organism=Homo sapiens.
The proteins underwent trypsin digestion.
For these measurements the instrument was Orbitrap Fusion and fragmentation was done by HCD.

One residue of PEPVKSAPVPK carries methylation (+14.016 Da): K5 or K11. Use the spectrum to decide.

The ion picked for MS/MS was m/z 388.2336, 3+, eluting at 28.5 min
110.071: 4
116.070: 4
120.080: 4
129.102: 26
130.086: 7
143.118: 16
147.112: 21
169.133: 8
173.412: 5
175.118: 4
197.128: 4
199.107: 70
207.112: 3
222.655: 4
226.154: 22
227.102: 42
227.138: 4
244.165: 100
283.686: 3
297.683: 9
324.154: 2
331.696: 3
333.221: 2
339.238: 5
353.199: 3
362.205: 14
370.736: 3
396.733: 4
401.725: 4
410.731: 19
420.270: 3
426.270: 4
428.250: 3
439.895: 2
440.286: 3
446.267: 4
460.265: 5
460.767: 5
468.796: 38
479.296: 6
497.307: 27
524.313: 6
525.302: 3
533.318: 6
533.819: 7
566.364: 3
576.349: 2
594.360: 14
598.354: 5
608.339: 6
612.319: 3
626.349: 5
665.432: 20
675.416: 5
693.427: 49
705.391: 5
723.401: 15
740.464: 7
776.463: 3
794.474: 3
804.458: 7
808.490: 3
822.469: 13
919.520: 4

The modification lies on K5, hence PEPVK[+14.0157]SAPVPK. The fragment evidence, y1 at 147.112, y2 at 244.165 and b8++ at 410.731, agrees with K5 but not with K11.

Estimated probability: 90%
Labelled peaks: 147.112 is y1 +K; 244.165 is y2 +P; 440.286 is y4 +PV; 598.354 is y6 +SA; 740.464 is y7 +K[+14.0157]; 370.736 is y7++; 420.270 is y8++ +V; 468.796 is y9++ +P; 533.318 is y10++ +E; 227.102 is b2 +PE; 324.154 is b3 +P; 723.401 is b7; 362.205 is b7++; 410.731 is b8++ +P; 919.520 is b9 +V; 460.265 is b9++; 129.102 is y1-H2O; 130.086 is y1-NH3; 226.154 is y2-H2O; 227.138 is y2-NH3; 524.313 is y10-H2O++; 705.391 is b7-H2O; 353.199 is b7-H2O++; 401.725 is b8-H2O++; 199.107 is a2; 169.133 is int. PV-CO; 197.128 is int. PV; 339.238 is int. PVK[+14.0157]; 426.270 is int. PVK[+14.0157]S; 497.307 is int. PVK[+14.0157]SA; 594.360 is int. PVK[+14.0157]SAP; 460.767 is b9++ M+1; 533.819 is y10++ M+1